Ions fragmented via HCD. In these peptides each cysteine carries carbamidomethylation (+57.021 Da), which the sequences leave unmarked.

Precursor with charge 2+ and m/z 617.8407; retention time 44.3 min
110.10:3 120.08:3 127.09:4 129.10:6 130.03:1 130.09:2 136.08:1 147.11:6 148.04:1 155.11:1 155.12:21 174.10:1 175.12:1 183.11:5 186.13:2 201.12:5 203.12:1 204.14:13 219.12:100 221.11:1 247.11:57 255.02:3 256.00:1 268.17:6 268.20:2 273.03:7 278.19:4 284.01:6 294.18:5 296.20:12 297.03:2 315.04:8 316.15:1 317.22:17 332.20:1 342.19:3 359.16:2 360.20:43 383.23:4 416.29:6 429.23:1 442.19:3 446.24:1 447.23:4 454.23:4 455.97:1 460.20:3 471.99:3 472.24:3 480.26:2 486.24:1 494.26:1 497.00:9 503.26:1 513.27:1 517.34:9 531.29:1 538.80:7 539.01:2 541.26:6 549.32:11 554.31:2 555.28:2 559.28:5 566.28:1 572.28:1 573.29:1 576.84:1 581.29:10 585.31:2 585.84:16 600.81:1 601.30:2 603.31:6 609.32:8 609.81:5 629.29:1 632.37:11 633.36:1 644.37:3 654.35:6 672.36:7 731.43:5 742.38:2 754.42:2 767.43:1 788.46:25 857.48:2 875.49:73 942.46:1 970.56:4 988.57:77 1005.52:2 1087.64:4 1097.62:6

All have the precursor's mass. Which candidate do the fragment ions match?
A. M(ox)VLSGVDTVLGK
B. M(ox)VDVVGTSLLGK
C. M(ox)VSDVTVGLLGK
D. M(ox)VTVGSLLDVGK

It's A: M(ox)VLSGVDTVLGK.

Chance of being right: 0.99
Peak assignments: 129.10 is y(1)-H2O+, 130.09 is y(1)-NH3+, 147.11 is y(1)+, 183.11 is b(2)-CH4SO+, 186.13 is y(2)-H2O+, 201.12 is int(LS), 204.14 is y(2)+, 219.12 is a(2)+, 247.11 is b(2)+, 296.20 is b(3)-CH4SO+, 316.15 is int(VDT), 317.22 is y(3)+, 332.20 is a(3)+, 342.19 is b(3)-H2O+, 359.16 is int(SGVD), 360.20 is b(3)+, 383.23 is b(4)-CH4SO+, 416.29 is y(4)+, 447.23 is b(4)+, 486.24 is b(5)-H2O+, 517.34 is y(5)+, 585.31 is b(6)-H2O+, 585.84 is p-CH4SO++, 632.37 is y(6)+, 654.35 is b(7)-CH4SO+, 731.43 is y(7)+, 788.46 is y(8)+, 857.48 is y(9)-H2O+, 875.49 is y(9)+, 970.56 is y(10)-H2O+, 988.57 is y(10)+, 1087.64 is y(11)+